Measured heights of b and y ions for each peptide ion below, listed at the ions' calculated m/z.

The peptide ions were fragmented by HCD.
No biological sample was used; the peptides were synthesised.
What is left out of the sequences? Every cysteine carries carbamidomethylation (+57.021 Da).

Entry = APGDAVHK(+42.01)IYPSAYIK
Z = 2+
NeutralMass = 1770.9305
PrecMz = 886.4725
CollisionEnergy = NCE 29
# MZ	intensity	ion
147.113	65	y1+
169.097	4	b2+
260.197	63	y2+
341.146	39	b4+
412.183	7	b5+
423.260	42	y3+
494.297	16	y4+
511.251	30	b6+
547.785	9	b10++
581.329	5	y5+
596.311	5	b11++
631.351	55	y10++
639.828	15	b12++
648.310	40	b7+
675.346	38	b13++
678.382	100	y6+
716.403	16	y12++
756.878	24	b14++
802.428	23	y14++
818.416	61	b8+
841.445	70	y7+
850.954	55	y15++
931.500	84	b9+
954.529	62	y8+
1094.563	100	b10+
1124.635	46	y9+
1261.694	56	y10+
1278.648	5	b12+
1349.685	22	b13+
1360.762	14	y11+
1512.748	26	b14+
END

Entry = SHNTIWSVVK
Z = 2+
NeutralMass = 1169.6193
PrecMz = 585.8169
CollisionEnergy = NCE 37
# MZ	intensity	ion
147.113	61	y1+
225.098	100	b2+
246.181	36	y2+
339.141	10	b3+
345.250	4	y3+
413.696	3	b7++
432.282	13	y4+
440.189	23	b4+
553.273	19	b5+
618.361	13	y5+
731.445	3	y6+
739.352	5	b6+
826.384	14	b7+
925.453	5	b8+
946.536	10	y8+
END

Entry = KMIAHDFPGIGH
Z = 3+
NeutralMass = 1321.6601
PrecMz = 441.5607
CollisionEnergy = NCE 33
# MZ	intensity	ion
156.077	100	y1+
213.098	85	y2+
240.632	31	y5++
260.143	2	b2+
291.165	15	b5++
314.166	2	y6++
326.182	14	y3+
348.679	40	b6++
373.227	2	b3+
383.204	29	y4+
422.213	3	b7++
440.209	18	y8++
444.264	12	b4+
475.728	11	y9++
480.257	73	y5+
499.250	3	b9++
532.270	5	y10++
581.323	4	b5+
597.790	7	y11++
627.325	11	y6+
696.350	10	b6+
742.352	7	y7+
843.418	3	b7+
879.411	2	y8+
950.448	2	y9+
997.492	2	b9+
END

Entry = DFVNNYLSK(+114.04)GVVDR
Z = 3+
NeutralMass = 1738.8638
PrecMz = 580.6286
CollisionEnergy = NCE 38
# MZ	intensity	ion
175.119	42	y1+
263.103	42	b2+
290.146	14	y2+
362.171	3	b3+
389.214	30	y3+
394.225	6	y6++
437.741	6	y7++
476.214	1	b4+
488.283	15	y4+
494.283	3	y8++
545.304	100	y5+
575.814	3	y9++
590.257	3	b5+
632.836	3	y10++
753.320	3	b6+
787.442	17	y6+
874.474	65	y7+
987.558	38	y8+
1150.621	13	y9+
1264.664	6	y10+
END

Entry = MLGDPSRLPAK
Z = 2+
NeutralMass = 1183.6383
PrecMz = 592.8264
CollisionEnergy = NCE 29
# MZ	intensity	ion
147.113	18	y1+
245.132	41	b2+
302.153	11	b3+
315.203	14	y3+
384.740	26	y7++
417.180	32	b4+
470.764	18	y9++
519.774	2	b10++
527.306	33	y10++
757.366	2	b7+
768.473	100	y7+
870.450	14	b8+
883.500	3	y8+
940.521	71	y9+
1038.540	18	b10+
1053.605	10	y10+
END

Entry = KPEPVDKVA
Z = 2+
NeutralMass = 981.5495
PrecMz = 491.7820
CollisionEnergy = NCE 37
# MZ	intensity	ion
189.123	38	y2+
226.155	31	b2+
314.687	18	y6++
317.218	18	y3+
355.198	38	b3+
397.724	3	b7++
427.735	8	y8++
432.245	16	y4+
447.258	11	b8++
452.250	6	b4+
531.314	5	y5+
551.319	29	b5+
628.366	69	y6+
666.346	100	b6+
757.409	6	y7+
794.441	61	b7+
854.462	19	y8+
END

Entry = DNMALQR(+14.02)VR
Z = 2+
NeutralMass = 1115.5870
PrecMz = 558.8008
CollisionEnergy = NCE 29
# MZ	intensity	ion
175.119	15	y1+
230.077	19	b2+
274.187	4	y2+
361.118	10	b3+
378.746	3	y6++
432.155	7	b4+
444.266	3	y7++
501.287	100	y8++
545.239	2	b5+
572.363	1	y4+
685.447	2	y5+
756.484	2	y6+
843.414	3	b7+
942.483	7	b8+
END

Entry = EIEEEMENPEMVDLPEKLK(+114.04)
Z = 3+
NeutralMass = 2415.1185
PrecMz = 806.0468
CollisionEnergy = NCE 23
# MZ	intensity	ion
243.134	13	b2+
261.156	12	y1+
364.719	24	y5++
372.177	5	b3+
374.240	5	y2+
421.261	6	y6++
501.219	3	b4+
502.335	5	y3+
528.308	3	y8++
593.829	3	y9++
630.262	7	b5+
631.377	3	y4+
706.876	26	y11++
728.430	100	y5+
763.898	13	y12++
828.419	15	y13++
841.514	17	y6+
890.345	10	b7+
893.939	32	y14++
956.541	34	y7+
958.461	23	y15++
1004.388	14	b8+
1022.982	17	y16++
1055.609	15	y8+
1078.492	5	b18++
1087.503	31	y17++
1186.650	8	y9+
1230.483	12	b10+
1361.524	3	b11+
1412.745	5	y11+
1575.619	4	b13+
END

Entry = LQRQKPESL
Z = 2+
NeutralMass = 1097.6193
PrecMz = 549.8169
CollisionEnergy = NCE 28
# MZ	intensity	ion
219.134	7	y2+
376.232	7	b6++
440.754	64	b7++
445.229	64	y4+
484.270	50	b8++
493.275	71	y8++
526.310	7	b4+
654.405	100	b5+
857.484	7	y7+
880.500	7	b7+
END

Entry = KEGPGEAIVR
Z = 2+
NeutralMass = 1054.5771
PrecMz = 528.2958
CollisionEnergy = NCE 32
# MZ	intensity	ion
175.119	18	y1+
258.145	7	b2+
274.187	3	y2+
315.166	5	b3+
371.216	7	y7++
387.271	2	y3+
399.727	4	y8++
458.309	13	y4+
469.241	5	b5+
587.351	4	y5+
598.283	2	b6+
644.373	9	y6+
669.320	2	b7+
741.425	21	y7+
782.404	3	b8+
798.447	100	y8+
881.473	4	b9+
927.489	69	y9+
END

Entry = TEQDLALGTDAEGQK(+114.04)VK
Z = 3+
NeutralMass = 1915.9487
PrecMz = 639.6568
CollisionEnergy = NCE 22
# MZ	intensity	ion
147.113	7	y1+
231.098	46	b2+
246.181	4	y2+
337.203	2	y5++
359.156	7	b3+
401.725	2	y6++
437.243	4	y7++
474.183	10	b4+
488.319	6	y3+
494.757	5	y8++
545.280	5	y9++
573.791	22	y10++
587.267	10	b5+
616.378	5	y4+
630.333	24	y11++
658.304	16	b6+
665.852	26	y12++
673.399	33	y5+
722.394	13	y13++
771.388	13	b7+
779.907	31	y14++
802.442	19	y6+
828.410	4	b8+
836.395	4	b15++
843.936	100	y15++
873.479	11	y7+
885.929	2	b16++
908.458	6	y16++
929.457	2	b9+
988.506	11	y8+
1044.484	4	b10+
1089.553	4	y9+
1115.521	1	b11+
1146.575	16	y10+
1259.659	4	y11+
1330.696	2	y12+
END